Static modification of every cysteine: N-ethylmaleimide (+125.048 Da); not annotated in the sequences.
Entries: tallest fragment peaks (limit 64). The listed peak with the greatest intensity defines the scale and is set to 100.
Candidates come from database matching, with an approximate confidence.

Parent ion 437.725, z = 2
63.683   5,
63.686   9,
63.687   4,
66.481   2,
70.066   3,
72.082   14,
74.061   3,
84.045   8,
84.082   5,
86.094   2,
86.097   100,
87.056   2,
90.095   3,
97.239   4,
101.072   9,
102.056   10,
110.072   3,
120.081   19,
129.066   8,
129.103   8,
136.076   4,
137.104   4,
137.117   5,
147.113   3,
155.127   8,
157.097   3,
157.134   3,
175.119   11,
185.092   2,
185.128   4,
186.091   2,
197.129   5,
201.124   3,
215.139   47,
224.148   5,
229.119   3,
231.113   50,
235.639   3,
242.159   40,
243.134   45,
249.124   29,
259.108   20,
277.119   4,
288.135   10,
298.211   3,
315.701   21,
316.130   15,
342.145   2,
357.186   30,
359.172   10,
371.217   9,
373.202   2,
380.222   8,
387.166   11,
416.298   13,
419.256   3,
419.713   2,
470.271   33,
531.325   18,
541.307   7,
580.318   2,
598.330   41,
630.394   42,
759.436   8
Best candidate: EFGAIDSK(+8.01)
Conf.: high, 99%
Bonds covered: 7 of 7 | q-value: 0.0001 | Taxon: Drosophila melanogaster | Precursor neutral mass: 873.435 Da | Order taken from the database: none
Annotation:
84.05	imm(E-H2O)
86.10	imm(L/I)
101.07	int(GA-CO)
102.06	a1
120.08	imm(F)
129.07	int(GA)
137.12	y1-H2O
155.13	y1
157.13	int(AI-CO)
185.13	int(AI)
201.12	int(ID-CO)
224.15	y2-H2O
229.12	int(ID)
235.64	y4(2+)
242.16	y2
249.12	a2
259.11	b2-H2O
277.12	b2
316.13	b3-H2O
357.19	y3
373.20	y7(2+)
387.17	b4-H2O
470.27	y4
541.31	y5
580.32	y6-H2O
598.33	y6

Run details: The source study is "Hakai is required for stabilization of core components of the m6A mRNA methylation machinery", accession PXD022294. The sample was prepared from Drosophila melanogaster. Sample conditions: strain: S2R+; material: cells; silac mix: Hakai knockdown (heavy) vs lacZ control knockdown (light), forward. The peptides result from digestion with trypsin. How were the spectra acquired? On Q Exactive Plus, using HCD.